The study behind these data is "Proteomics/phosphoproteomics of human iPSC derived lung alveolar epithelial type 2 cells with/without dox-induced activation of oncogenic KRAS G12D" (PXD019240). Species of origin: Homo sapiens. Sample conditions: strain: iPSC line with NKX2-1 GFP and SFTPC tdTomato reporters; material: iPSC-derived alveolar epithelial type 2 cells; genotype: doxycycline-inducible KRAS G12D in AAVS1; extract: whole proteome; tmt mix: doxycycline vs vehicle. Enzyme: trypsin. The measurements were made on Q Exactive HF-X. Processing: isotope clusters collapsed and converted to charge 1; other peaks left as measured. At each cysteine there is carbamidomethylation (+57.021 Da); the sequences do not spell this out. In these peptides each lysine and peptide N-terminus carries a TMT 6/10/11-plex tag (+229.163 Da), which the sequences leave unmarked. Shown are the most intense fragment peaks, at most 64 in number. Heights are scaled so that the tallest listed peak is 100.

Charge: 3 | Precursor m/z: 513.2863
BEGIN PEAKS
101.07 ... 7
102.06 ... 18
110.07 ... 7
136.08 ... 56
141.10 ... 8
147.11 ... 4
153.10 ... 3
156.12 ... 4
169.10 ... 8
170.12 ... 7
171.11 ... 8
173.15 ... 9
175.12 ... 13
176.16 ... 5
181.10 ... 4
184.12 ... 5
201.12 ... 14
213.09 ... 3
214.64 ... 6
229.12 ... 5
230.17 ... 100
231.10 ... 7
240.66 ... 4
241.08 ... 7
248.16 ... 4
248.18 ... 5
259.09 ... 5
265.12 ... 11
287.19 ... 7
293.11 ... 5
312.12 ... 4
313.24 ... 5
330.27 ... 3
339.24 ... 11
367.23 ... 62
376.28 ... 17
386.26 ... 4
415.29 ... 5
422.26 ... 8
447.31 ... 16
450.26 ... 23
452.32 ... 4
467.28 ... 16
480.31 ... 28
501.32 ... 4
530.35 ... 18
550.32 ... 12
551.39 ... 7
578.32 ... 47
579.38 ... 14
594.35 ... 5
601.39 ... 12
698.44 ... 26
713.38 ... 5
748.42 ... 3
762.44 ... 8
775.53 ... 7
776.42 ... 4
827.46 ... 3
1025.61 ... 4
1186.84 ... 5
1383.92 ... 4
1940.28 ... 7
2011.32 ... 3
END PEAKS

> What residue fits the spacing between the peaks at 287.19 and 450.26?
A difference of 163.07 is observed; it matches tyrosine (Y), residue mass 163.06.

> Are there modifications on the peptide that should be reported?
Modified: yes (oxidation on M8).

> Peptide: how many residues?
10 residues.

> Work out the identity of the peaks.
101.07 (Q immonium), 136.08 (Y immonium), 230.17 (cleaved tag), 287.19 (b(1)), 376.28 (y(1)), 422.26 (a(2)), 447.31 (y(2)), 450.26 (b(2)), 530.35 (y(3)-CH4SO), 550.32 (a(3)), 578.32 (b(3)), 594.35 (y(3)), 601.39 (y(4)-CH4SO), 698.44 (y(5)-CH4SO), 748.42 (a(5)), 762.44 (y(5)), 776.42 (b(5))

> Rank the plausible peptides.
  GYQPTPAM(+15.99)AK: very strong

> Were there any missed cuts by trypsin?
No missed cleavages.

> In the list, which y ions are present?
y1, y2, y3 and y5.

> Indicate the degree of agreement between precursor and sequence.
The m/z should be 513.2865 in theory, so the error is -0.3 ppm.

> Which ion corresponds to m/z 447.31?
mz=447.31; ion=y(2); description=the last 2 residues (AK), charge 1+